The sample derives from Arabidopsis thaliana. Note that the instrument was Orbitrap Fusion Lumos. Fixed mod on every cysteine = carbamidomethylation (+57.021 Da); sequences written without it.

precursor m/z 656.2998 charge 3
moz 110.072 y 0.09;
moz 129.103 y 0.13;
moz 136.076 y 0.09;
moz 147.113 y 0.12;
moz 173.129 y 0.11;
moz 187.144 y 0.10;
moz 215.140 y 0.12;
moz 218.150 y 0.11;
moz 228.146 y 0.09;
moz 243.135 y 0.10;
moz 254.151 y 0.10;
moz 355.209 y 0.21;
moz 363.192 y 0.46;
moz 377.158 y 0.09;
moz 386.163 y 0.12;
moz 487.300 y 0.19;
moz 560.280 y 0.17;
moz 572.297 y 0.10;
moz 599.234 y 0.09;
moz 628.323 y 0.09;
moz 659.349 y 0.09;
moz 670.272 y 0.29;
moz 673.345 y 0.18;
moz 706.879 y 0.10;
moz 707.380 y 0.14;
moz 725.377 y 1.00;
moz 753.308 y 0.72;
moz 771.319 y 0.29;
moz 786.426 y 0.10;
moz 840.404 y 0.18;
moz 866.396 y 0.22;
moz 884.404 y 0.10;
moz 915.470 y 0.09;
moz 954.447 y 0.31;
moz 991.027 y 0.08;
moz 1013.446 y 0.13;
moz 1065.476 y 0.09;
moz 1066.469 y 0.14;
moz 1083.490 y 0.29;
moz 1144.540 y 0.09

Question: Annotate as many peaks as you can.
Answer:
147.11: y1 +K
218.15: y2 +A
355.21: y3 +H
628.32: y5 +CI
725.38: y6 +P
363.19: y6^2+
840.40: y7 +D
954.45: y8 +N
1083.49: y9 +E
228.15: b2 +RA
599.23: b5 +S[Phospho]FG
670.27: b6 +A
771.32: b7 +T
386.16: b7^2+
884.40: b8 +I
1013.45: b9 +E
129.10: y1-H2O
1065.48: y9-H2O
1066.47: y9-NH3
572.30: b6-H3PO4
673.35: b7-H3PO4
753.31: b7-H2O
377.16: b7-H2O^2+
786.43: b8-H3PO4
866.40: b8-H2O
915.47: b9-H3PO4
1144.54: b11-H3PO4
187.14: int(TI-CO)
215.14: int(TI)
243.14: int(IE)
110.07: immonium H

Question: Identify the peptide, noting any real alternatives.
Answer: RAS[Phospho]FGATIENDPCIHAK
Match confidence: confident

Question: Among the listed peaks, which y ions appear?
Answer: y1, y2, y3, y5, y6, y7, y8 and y9.